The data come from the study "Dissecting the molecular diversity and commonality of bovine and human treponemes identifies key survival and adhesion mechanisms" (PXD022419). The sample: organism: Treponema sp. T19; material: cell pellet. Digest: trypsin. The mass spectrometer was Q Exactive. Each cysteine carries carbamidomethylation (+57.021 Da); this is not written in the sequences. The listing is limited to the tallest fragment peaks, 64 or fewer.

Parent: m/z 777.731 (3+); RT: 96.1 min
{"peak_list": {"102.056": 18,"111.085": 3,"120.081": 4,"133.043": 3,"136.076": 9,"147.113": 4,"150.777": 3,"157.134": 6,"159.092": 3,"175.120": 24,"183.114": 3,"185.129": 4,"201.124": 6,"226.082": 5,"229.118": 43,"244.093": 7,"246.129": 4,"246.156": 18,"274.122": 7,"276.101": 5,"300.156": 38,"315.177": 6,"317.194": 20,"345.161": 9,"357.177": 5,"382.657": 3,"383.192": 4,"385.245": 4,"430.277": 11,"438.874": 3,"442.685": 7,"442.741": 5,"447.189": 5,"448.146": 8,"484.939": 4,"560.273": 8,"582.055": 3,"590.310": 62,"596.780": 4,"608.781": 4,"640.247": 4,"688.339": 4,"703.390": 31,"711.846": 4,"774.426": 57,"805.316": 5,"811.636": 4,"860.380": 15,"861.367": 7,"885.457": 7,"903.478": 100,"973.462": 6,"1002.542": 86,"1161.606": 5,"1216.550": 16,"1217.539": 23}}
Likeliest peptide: LDAIM[+15.9949]QGDLNEIVEALCIAAR
Confidence in the match: 0.99
Formula: C98H167N27O34S2 | Monoisotopic mass: 2330.1610 Da | Share of listed intensity explained: 82% | Backbone bonds with an ion: 16 of 20 | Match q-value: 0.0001 | Source protein: Peptide chain release factor 1 (prfA, A0AA87NP85) | Stretches of unproven order: L1-D2, I4-M5, G7-D8, N10-E11
Identified fragments:
175.120 y1
246.156 y2
317.194 y3
430.277 y4
590.310 y5
703.390 y6
774.426 y7
903.478 y8
1002.542 y9
229.118 b2
300.156 b3
560.273 b5
688.339 b6
860.380 b8
973.462 b9
1216.550 b11
885.457 y8-H2O
201.124 a2
157.134 internal-AI-CO
185.129 internal-AI
226.082 internal-NE-H2O
244.093 internal-NE
246.129 internal-LC-CO
274.122 internal-LC
276.101 internal-M[+15.9949]Q
345.161 internal-ALC
357.177 internal-LNE
447.189 internal-DAIM[+15.9949]
102.056 immonium E
133.043 immonium C(cam)